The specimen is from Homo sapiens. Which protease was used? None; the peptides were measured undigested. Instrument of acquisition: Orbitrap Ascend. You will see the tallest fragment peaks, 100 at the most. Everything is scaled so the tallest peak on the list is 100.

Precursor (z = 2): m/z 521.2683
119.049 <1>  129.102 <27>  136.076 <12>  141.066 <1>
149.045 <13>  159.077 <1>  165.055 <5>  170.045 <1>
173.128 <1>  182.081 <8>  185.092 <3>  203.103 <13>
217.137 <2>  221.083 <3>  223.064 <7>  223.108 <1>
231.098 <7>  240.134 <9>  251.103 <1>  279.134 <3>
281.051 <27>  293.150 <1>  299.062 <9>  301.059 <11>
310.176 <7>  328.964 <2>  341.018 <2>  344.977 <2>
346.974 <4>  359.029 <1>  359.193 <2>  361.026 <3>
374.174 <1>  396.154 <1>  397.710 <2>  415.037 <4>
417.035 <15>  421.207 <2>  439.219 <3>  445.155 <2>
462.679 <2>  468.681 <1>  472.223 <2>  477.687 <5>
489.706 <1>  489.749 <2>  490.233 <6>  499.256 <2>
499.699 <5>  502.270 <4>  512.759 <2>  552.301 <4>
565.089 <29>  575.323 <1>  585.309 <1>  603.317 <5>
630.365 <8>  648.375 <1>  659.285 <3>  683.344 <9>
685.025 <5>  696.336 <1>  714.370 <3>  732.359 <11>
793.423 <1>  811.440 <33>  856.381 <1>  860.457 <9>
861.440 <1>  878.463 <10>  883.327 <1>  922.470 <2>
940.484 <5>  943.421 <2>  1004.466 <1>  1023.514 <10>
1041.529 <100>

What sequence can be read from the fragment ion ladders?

Charge 2+ and m/z 521.2683 put the neutral mass of the precursor at 1040.522 Da.

Stepping through the y ions from the C-terminus, beginning from water plus a proton (19.018):
y1 182.081: +163.063 = Y
y2 310.176: +128.095 = K
y3 439.219: +129.043 = E
y4 552.301: +113.082 = L/I
y5 683.344: +131.043 = M
y6 811.440: +128.096 = K
y7 940.484: +129.044 = E
From the final y ion to the full peptide (MH+): 101.05 = T

With a proton (1.007) as the starting point, the b ladder from the N-terminus reads:
b2 231.098: +230.091 = a gap (could be E + T, or M + V, in either order)
b3 359.193: +128.095 = K
b4 490.233: +131.040 = M
b5 603.317: +113.084 = L/I
b6 732.359: +129.042 = E
b7 860.457: +128.098 = K
From the last b ion to the whole peptide (MH+, less water): 163.06 = Y

TEKMIEKY matches; calculated mass 1040.521 Da. The steps do not tell L from I, so the letters chosen there are not shown by the ladders.

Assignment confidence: firm, 99%
Matched peaks: 136.076 -> imm Y, 182.081 -> y1, 203.103 -> a2, 231.098 -> b2, 293.150 -> y2-NH3, 310.176 -> y2, 359.193 -> b3, 374.174 -> internal-MIE, 397.710 -> y6-NH3++, 421.207 -> y3-H2O, 439.219 -> y3, 472.223 -> b4-H2O, 490.233 -> b4, 502.270 -> internal-EKMI, 512.759 -> prec-NH3++, 552.301 -> y4, 575.323 -> a5, 585.309 -> b5-H2O, 603.317 -> b5, 683.344 -> y5, 732.359 -> b6, 793.423 -> y6-H2O, 811.440 -> y6, 860.457 -> b7, 922.470 -> y7-H2O, 940.484 -> y7, 1041.529 -> prec